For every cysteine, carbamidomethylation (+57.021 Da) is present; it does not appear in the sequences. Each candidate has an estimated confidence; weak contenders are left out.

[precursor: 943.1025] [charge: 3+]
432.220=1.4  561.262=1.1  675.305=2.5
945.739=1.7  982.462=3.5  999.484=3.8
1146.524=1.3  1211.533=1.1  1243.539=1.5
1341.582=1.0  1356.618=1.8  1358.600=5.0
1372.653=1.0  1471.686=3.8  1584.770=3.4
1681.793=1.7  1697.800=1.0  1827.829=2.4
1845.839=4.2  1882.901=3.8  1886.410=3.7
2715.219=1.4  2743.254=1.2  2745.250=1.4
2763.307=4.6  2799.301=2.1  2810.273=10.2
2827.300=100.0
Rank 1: unassigned
Precursor neutral mass: 2826.286 Da

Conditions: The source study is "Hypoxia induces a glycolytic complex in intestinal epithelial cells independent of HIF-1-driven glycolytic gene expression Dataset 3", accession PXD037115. Sample origin: Homo sapiens. The study asks how hypoxia promotes glycolysis beyond HIF-1-driven transcription of glycolytic enzymes. Rate-limiting glycolytic enzymes were immunoprecipitated from Caco-2 intestinal epithelial cells kept in normoxia or hypoxia (1% O2), and their interactomes were analysed by mass spectrometry. Recorded for this sample: strain: Caco-2; material: cells. The digestion used trypsin. The instrument in this experiment was Q Exactive. Note that fragments of known charge are reported as if singly charged.